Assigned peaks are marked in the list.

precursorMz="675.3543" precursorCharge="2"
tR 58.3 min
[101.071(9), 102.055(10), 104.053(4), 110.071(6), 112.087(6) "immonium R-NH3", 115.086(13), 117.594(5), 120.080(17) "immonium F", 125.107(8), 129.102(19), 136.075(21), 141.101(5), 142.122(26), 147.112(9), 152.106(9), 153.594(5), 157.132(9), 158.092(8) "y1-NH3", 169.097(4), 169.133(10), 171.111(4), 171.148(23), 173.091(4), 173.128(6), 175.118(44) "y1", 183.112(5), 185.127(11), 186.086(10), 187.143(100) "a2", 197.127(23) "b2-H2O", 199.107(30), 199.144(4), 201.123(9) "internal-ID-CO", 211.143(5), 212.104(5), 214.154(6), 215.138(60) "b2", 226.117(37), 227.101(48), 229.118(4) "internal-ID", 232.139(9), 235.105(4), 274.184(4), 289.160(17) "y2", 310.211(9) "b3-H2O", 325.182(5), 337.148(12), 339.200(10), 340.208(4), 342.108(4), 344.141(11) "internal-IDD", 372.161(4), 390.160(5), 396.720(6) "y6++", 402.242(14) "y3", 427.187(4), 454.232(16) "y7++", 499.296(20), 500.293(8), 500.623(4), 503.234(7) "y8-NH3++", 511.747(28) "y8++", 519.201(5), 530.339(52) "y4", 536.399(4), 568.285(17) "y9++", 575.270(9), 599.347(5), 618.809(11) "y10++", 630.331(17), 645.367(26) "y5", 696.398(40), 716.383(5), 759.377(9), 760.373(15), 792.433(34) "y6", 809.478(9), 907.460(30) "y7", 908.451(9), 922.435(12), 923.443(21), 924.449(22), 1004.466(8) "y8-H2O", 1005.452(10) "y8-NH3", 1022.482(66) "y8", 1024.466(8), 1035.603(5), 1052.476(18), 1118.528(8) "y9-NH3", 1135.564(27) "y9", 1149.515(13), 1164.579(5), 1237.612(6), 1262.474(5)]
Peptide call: LTIDDFDKINR
How sure: 0.99
Elemental formula: C59H96N16O20
Precursor mass error: -3.4 ppm
Backbone bonds with an ion: 10 of 10
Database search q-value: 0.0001
Species: Nitrospira moscoviensis
Neutral mass: 1348.694 Da

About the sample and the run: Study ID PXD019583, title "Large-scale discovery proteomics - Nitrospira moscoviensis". Sample: Nitrospira moscoviensis. Sample conditions: run type: fraction series; strain: M-1; genome: NZ_CP011801.1; material: cells; medium: NOB mineral salts medium with nitrite; setting: membrane bioreactor, steady state; extract: soluble protein fraction, high pH reversed-phase fractionated; fraction: high pH fraction 4. The peptides come from proteins digested with trypsin. Instrument: Q Exactive.